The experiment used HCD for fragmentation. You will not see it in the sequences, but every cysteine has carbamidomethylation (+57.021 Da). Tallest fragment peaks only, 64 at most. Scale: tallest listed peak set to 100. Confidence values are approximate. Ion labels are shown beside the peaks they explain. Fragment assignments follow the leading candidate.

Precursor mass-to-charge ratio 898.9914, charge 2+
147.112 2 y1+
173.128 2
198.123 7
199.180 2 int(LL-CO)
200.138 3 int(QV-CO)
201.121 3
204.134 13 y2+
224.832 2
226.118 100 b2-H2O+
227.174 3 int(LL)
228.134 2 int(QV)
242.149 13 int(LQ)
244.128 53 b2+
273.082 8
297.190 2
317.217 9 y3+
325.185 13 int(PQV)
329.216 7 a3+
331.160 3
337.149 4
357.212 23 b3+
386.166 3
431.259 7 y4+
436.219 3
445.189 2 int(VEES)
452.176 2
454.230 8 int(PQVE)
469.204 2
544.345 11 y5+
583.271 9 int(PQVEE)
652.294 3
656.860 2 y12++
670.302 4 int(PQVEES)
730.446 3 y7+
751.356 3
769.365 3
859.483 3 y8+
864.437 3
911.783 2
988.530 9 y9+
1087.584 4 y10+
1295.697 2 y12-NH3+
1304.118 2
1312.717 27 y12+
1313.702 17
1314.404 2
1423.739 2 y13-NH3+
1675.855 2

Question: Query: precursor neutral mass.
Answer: From (m/z − 1.00728) × 2 we get 1795.968 Da.

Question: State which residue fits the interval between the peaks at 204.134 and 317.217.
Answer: The residue matching the gap of 113.083 is leucine or isoleucine (L/I), residue mass 113.084.

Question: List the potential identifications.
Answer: [Carbamyl]-SLLQPQVEESVLNLGK - 99%

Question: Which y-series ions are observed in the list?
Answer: y1, y2, y3, y4, y5, y7, y8, y9, y10 and y12.